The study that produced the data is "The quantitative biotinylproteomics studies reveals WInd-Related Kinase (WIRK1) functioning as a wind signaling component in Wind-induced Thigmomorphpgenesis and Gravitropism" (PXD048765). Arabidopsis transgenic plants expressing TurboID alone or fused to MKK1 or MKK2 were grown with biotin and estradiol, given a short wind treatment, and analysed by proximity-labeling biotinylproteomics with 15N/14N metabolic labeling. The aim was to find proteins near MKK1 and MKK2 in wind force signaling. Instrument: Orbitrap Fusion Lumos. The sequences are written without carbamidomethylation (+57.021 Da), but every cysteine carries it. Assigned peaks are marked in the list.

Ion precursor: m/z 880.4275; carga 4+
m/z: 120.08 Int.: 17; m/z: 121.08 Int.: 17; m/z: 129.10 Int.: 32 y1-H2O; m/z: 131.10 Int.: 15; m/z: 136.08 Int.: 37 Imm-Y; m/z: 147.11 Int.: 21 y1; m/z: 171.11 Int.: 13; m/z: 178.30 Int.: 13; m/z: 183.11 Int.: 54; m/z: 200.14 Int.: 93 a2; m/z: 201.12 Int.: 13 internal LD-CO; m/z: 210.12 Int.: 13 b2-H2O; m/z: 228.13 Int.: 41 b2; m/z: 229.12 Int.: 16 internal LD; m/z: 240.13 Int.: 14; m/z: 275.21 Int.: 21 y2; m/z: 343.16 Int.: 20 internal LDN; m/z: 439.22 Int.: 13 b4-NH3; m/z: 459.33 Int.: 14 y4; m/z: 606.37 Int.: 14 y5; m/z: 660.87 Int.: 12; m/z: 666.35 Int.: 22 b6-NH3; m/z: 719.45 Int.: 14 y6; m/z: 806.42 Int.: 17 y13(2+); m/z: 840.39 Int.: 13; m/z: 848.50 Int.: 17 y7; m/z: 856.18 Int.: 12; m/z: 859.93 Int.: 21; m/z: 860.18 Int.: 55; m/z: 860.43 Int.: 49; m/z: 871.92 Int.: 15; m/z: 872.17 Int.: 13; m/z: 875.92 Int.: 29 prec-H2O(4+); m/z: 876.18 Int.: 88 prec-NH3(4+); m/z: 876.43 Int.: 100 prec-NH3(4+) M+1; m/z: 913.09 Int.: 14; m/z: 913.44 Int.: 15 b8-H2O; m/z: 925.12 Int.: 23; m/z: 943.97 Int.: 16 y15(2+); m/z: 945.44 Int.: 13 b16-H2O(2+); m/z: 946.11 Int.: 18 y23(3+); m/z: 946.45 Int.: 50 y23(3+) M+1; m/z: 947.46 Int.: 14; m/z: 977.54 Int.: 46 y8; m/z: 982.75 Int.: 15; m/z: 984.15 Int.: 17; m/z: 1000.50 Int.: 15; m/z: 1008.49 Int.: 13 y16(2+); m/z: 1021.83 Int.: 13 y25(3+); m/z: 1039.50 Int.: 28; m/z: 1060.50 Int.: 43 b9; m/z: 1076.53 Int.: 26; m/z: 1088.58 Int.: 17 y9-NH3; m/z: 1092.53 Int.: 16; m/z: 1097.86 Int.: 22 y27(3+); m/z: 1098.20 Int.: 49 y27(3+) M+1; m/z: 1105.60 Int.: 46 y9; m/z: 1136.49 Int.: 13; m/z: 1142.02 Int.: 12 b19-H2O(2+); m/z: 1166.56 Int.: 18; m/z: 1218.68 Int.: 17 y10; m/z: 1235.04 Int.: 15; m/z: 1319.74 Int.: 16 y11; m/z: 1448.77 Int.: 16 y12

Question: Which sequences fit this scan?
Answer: QVLDNLTM[+15.9949]EKSDLEM[+15.9949]QYETLQEELM[+15.9949]ALKK (prob. 99%)